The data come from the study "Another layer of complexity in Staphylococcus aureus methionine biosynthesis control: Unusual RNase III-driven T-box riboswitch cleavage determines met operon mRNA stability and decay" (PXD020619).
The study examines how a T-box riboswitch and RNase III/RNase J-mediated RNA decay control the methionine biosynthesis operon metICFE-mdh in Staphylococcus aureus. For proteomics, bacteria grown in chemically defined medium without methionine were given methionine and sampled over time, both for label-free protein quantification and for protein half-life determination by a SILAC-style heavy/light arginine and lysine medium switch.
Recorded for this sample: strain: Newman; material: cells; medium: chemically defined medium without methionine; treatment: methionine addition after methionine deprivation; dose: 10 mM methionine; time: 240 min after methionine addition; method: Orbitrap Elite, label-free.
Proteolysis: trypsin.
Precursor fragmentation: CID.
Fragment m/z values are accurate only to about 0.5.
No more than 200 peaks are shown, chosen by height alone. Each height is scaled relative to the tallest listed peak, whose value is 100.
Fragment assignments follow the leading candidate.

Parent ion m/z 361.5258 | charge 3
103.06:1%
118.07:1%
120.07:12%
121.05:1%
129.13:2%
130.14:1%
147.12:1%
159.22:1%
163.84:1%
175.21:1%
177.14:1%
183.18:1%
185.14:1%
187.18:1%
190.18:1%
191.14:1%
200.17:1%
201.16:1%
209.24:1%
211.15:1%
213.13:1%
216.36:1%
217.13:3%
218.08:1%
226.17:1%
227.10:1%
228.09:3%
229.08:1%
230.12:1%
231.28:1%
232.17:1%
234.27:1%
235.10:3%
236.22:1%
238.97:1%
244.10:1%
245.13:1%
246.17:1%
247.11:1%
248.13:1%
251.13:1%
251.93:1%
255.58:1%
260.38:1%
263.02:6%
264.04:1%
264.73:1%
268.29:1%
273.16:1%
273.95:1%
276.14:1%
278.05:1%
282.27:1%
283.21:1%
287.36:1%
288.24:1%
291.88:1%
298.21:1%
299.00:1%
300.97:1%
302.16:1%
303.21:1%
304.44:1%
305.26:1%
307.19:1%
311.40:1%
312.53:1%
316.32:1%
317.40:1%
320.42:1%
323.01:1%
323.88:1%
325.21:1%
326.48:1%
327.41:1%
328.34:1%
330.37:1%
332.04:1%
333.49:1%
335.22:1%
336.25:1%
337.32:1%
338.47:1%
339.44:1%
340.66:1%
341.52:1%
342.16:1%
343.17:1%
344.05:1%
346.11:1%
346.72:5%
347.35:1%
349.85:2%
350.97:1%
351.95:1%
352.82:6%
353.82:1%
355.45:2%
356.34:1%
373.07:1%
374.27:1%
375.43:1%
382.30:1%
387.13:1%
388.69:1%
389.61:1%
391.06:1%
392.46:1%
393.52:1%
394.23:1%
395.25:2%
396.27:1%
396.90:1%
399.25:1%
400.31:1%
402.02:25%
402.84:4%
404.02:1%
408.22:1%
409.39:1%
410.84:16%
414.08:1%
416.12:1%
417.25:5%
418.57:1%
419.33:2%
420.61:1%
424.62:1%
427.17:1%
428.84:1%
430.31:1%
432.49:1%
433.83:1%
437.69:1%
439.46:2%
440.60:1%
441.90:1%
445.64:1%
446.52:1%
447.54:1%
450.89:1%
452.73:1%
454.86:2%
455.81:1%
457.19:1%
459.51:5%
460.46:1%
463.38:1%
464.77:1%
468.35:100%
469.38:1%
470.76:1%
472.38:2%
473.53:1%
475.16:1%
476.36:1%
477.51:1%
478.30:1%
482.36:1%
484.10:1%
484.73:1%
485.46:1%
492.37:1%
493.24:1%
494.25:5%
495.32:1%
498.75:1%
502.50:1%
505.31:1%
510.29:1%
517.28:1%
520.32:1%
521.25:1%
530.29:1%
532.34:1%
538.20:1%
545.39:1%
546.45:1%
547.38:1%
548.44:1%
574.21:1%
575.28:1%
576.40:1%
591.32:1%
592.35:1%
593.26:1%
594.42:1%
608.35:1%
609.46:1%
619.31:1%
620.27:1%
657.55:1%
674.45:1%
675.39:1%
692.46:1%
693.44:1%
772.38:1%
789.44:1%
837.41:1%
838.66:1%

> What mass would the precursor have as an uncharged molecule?
1081.556 Da, which is the difference m/z − 1.00728 multiplied by 3.

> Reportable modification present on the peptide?
Negative.

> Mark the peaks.
417.25: y4 | 346.72: y6^2 | 468.35: y8^2 | 263.02: b2 | 228.09: y2-H2O | 235.10: a2 | 402.02: y7-H2O^2 or y7-NH3^2 | 120.07: Imm-F

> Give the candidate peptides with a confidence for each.
FDQFKGNVK, very high, 99%

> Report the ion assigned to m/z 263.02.
m/z 263.02, ion b2, the first 2 residues (FD), charge 1+.

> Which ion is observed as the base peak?
It is y8^2 at m/z 468.35: the last 8 residues (DQFKGNVK), charge 2+.

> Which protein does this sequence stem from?
UPF0337 protein SAV1625 (SAV1625, Q99TM4), residues 7 to 15.